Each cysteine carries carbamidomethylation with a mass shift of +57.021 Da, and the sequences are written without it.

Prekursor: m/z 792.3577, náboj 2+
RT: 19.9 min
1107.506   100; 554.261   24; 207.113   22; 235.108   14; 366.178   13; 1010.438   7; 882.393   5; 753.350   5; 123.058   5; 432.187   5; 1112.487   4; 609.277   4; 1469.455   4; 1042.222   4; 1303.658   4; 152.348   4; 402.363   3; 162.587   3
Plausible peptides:
* SFGGQPGAEEASQYR 0.90
Modified residues: none
Chemical formula: C67H98N20O25
Error: -0.2 ppm
Intensity explained: 79%
Protein: Uncharacterized protein (ANN_21635, A0ABQ8S6H3)
Protein positions: 184-198
Residues whose order the peaks leave open: S1-F2, G3-Q5, G7-A8, E10-R15
Labelled peaks:
  207.113 a2+
  235.108 b2+
  554.261 y10++
  609.277 y11-H2O++
  753.350 y6+
  882.393 y7+
  1010.438 y9+
  1107.506 y10+

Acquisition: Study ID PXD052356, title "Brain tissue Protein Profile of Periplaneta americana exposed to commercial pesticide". Sample organism: Periplaneta americana. The sample: material: brain tissue; treatment: commercial pesticide (Laxman Rekha). The protein sample was treated with trypsin for digestion. Instrument = Q Exactive; fragmentation = HCD.